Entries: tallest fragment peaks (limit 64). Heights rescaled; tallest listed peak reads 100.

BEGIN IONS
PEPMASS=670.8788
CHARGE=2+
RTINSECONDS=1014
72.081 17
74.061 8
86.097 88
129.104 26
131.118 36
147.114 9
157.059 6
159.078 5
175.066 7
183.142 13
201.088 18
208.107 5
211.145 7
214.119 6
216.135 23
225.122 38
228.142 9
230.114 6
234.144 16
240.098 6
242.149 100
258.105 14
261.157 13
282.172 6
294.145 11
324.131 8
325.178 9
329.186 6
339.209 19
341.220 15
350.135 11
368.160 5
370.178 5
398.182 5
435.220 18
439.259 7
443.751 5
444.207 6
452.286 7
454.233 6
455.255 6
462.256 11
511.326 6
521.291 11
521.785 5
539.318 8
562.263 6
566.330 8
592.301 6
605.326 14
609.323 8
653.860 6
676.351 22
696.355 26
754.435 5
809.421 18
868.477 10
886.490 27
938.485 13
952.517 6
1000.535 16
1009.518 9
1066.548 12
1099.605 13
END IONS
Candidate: LQVNPIAGISSKN (secure, 99%)
Modifications: none | Calculated monoisotopic mass: 1339.7460 Da | Mass error: -2.2 ppm | Bond coverage: 7 of 12 | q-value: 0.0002 | Protein match: Cytochrome c oxidase subunit 4 (412396, A0A7M7LQ69) | Neutral mass: 1339.743 Da | Order not shown by the fragments: L1-Q2, P5-I6, G8-I9, K12-N13
Matched peaks:
mz,ion
242.15,b2
86.10,immonium L/I
225.12,b2-17
886.49,y9
216.14,int. SK
676.35,y7
435.22,y4
72.08,immonium V
1000.54,y10
341.22,b3
605.33,y6
1099.61,y11
261.16,y2
868.48,y9-18
539.32,int. PIAGIS
211.15,int. PI
452.29,int. PIAGI
329.19,int. AGIS
455.26,b4
214.12,int. VN
443.75,y9(2+)

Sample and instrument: The sample was sourced from Apis mellifera. Conditions of this sample: material: sperm; time: adult male, 2-3 weeks after emergence; method: MudPIT, strong cation exchange then C18, Agilent QTOF. The protease here was trypsin.